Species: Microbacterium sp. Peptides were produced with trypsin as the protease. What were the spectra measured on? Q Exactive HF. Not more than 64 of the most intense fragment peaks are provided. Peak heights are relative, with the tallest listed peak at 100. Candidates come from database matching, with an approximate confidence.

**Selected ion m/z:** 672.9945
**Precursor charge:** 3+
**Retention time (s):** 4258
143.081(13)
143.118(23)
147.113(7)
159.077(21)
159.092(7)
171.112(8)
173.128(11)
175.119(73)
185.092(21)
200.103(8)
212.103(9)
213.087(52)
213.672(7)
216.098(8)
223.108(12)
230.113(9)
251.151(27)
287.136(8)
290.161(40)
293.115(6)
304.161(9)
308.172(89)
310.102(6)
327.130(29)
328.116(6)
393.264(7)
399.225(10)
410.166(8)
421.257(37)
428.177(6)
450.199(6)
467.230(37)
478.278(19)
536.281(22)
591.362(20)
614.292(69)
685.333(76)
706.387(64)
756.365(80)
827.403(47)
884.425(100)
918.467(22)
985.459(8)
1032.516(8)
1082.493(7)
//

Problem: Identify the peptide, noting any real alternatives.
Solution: GLHLGIDPDNTGAAAFYER (near certain, 99%)

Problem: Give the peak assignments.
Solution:
  175.119 y1
  304.161 y2
  467.230 y3
  614.292 y4
  685.333 y5
  756.365 y6
  827.403 y7
  884.425 y8
  985.459 y9
  171.112 b2
  308.172 b3
  421.257 b4
  478.278 b5
  591.362 b6
  706.387 b7
  918.467 b9
  1032.516 b10
  287.136 y2-NH3
  450.199 y3-NH3
  1082.493 y10-NH3
  290.161 b3-H2O
  143.118 a2
  393.264 a4
  143.081 internal-AA
  159.077 internal-TG
  185.092 internal-DP-CO
  200.103 internal-GAA
  212.103 internal-TGA-H2O
  213.087 internal-DP
  216.098 internal-NT
  230.113 internal-TGA
  251.151 internal-LH
  293.115 internal-YE
  327.130 internal-PDN
  328.116 internal-DPD
  399.225 internal-LGID
  428.177 internal-PDNT

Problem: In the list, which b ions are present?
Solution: b2, b3, b4, b5, b6, b7, b9 and b10.

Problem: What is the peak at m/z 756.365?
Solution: At m/z 756.365 the ion is y6, which denotes the last 6 residues (AAFYER), charge 1+.

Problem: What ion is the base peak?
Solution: Ion y8 is the peak at m/z 884.425: the last 8 residues (GAAAFYER), charge 1+.